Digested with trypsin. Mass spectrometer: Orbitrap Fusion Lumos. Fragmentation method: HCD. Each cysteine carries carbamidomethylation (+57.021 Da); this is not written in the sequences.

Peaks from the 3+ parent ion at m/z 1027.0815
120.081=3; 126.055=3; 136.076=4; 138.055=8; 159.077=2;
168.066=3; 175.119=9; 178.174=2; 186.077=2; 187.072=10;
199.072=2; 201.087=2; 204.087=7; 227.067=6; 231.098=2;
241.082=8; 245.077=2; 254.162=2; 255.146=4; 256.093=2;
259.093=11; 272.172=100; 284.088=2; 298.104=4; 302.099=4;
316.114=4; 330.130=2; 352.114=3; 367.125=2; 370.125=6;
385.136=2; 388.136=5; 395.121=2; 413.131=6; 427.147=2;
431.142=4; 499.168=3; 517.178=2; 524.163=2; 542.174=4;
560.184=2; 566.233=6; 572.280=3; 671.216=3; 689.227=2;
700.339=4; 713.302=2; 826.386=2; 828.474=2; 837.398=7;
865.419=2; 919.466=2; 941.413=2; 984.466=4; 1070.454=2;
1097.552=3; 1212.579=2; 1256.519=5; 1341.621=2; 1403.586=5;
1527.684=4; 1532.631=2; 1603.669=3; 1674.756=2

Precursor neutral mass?
First m/z − 1.00728, then × 3: 3078.223 Da.

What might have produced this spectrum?
EN[+0.9840]GEEEEEEEAEFGEEDLFHQQGDPR (prob. 0.95)

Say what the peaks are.
120.081 → F immonium
159.077 → int. GE-CO
175.119 → y1
187.072 → int. GE
201.087 → int. EA
227.067 → b2-H2O
231.098 → int. EE-CO
241.082 → int. EE-H2O
245.077 → b2
254.162 → y2-H2O
255.146 → y2-NH3
259.093 → int. EE
272.172 → y2
284.088 → b3-H2O
298.104 → int. GEE-H2O
302.099 → b3
316.114 → int. GEE
330.130 → int. EEA
370.125 → int. EEE-H2O
388.136 → int. EEE
413.131 → b4-H2O
431.142 → b4
517.178 → int. EEEE
542.174 → b5-H2O
560.184 → b5
572.280 → y5
671.216 → b6-H2O
689.227 → b6
700.339 → y6
837.398 → y7
984.466 → y8
1097.552 → y9
1212.579 → y10
1341.621 → y11
1527.684 → y13
1674.756 → y14

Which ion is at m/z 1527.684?
m/z 1527.684 is identified as y13, representing the last 13 residues (GEEDLFHQQGDPR), charge 1+.